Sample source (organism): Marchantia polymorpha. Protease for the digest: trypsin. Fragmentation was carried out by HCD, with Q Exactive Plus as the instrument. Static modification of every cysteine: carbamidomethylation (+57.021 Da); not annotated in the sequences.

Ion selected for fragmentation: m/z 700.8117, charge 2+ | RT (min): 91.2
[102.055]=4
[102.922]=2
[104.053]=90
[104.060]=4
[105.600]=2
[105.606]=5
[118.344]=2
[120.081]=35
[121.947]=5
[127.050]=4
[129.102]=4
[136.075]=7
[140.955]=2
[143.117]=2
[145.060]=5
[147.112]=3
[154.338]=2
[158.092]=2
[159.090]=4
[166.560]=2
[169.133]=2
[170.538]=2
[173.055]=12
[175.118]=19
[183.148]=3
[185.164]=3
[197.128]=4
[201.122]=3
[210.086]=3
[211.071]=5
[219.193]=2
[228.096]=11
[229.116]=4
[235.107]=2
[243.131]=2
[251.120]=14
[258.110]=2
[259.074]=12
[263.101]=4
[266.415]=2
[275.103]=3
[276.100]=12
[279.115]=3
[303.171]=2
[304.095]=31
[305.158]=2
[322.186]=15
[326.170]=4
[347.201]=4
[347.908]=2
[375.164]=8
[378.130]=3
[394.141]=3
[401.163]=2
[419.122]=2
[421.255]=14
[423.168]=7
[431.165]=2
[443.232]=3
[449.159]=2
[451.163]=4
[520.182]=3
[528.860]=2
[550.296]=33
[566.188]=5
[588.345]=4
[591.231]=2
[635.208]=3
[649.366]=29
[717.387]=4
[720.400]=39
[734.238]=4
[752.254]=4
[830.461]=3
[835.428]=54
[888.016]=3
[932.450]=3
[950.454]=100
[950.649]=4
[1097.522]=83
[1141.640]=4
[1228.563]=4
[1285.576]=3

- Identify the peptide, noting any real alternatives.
  N[+0.9840]GMFDDAVEVFR
Certainty: 0.99

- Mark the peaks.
  175.118 [y1], 322.186 [y2], 421.255 [y3], 550.296 [y4], 649.366 [y5], 720.400 [y6], 835.428 [y7], 950.454 [y8], 1097.522 [y9], 1228.563 [y10], 1285.576 [y11], 173.055 [b2], 304.095 [b3], 451.163 [b4], 566.188 [b5], 752.254 [b7], 158.092 [y1-NH3], 305.158 [y2-NH3], 932.450 [y8-H2O], 734.238 [b7-H2O], 145.060 [a2], 276.100 [a3], 423.168 [a4], 201.122 [int(VE-CO)], 229.116 [int(VE)], 235.107 [int(FD-CO)], 251.120 [int(MF-CO)], 263.101 [int(FD)], 279.115 [int(MF)], 378.130 [int(FDD)], 394.141 [int(MFD)], 401.163 [int(DDAV)], 102.055 [E immonium], 104.053 [M immonium], 120.081 [F immonium]

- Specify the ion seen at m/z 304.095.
  m/z 304.095 is assigned as b3, that is, the first 3 residues (NGM), charge 1+.